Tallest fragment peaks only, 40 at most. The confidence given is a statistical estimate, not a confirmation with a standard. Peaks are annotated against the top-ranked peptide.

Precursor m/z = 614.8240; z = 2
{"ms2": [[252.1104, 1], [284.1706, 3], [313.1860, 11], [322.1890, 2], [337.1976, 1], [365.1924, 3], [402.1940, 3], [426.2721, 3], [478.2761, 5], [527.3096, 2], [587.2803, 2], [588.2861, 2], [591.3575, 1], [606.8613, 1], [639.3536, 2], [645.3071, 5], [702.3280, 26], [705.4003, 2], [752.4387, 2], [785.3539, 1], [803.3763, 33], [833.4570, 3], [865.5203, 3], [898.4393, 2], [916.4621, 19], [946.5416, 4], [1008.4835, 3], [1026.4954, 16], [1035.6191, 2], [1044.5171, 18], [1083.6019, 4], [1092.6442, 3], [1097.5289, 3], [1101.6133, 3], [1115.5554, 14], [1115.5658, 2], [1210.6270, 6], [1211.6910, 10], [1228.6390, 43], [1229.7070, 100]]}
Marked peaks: 322.1890 (y2 +FR), 588.2861 (y4 +EH), 645.3071 (y5 +G), 702.3280 (y6 +G), 803.3763 (y7 +T), 402.1940 (y7^2), 916.4621 (y8 +L), 1044.5171 (y9 +Q), 1115.5554 (y10 +A), 313.1860 (b3 +IAQ), 426.2721 (b4 +L), 1228.6390 (precursor)
Assignment: IAQLTGGEHFR
Conf.: 50%
Alternative assignments: IAQITGGEHFR - 50%
Probably co-isolated: HGGIIINQLHK/2 at m/z 615.36, with 252.1104 (b3), 284.1706 (y2), 365.1924 (b4), 478.2761 (b5), 591.3575 (b6), 639.3536 (y5), 705.4003 (b7), 752.4387 (y6), 833.4570 (b8), 865.5203 (y7), 946.5416 (b9), 1083.6019 (b10), 1092.6442 (y10)

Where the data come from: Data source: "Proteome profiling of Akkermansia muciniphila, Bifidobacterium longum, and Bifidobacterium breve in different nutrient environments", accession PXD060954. Sample from Akkermansia muciniphila ATCC BAA-835. Cell pellets lysed in 8 M urea, reduced, FASP alkylation and trypsin digestion, C18 ZipTip desalting; nanoElute C18 (25 cm Aurora) separation on a timsTOF Pro in positive DDA-PASEF mode; spectral counting (NSAF) quantification. Sample details: strain: ATCC BAA-835; treatment: monoculture; medium: BHI base medium; material: cell pellet; time: 24 h. The protease used was trypsin. Spectra were acquired on timsTOF Pro.